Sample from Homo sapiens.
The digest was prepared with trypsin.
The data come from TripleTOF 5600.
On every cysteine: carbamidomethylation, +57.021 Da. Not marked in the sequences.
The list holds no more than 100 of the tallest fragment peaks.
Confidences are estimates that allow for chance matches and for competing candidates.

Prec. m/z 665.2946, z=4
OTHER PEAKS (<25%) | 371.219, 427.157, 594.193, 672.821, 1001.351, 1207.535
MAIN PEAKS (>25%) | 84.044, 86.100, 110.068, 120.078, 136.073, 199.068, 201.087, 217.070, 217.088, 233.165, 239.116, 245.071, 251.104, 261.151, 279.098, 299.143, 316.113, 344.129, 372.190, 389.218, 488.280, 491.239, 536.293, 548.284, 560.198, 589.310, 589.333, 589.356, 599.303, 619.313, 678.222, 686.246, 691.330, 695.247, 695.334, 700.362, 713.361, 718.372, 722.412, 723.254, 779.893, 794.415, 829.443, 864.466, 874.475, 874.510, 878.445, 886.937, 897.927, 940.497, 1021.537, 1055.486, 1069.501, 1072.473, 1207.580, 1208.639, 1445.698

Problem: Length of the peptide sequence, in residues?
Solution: Residue count: 22.

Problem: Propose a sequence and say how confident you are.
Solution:
- DEAEDYYDVITHPMDFQTVQNK [confident, 99%]

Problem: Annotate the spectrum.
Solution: 84.044 is immonium E-H2O, 120.078 is immonium F, 136.073 is immonium Y, 261.151 is y2, 316.113 is b3, 344.129 is internal PMD, 372.190 is y3-NH3, 389.218 is y3, 488.280 is y4, 589.333 is y5, 672.821 is y11^2+, 700.362 is y6-NH3, 723.254 is b6, 779.893 is y13^2+, 864.466 is y7, 886.937 is y15^2+, 1001.351 is b8, 1207.535 is y20^2+, 1207.580 is y10, 1445.698 is y12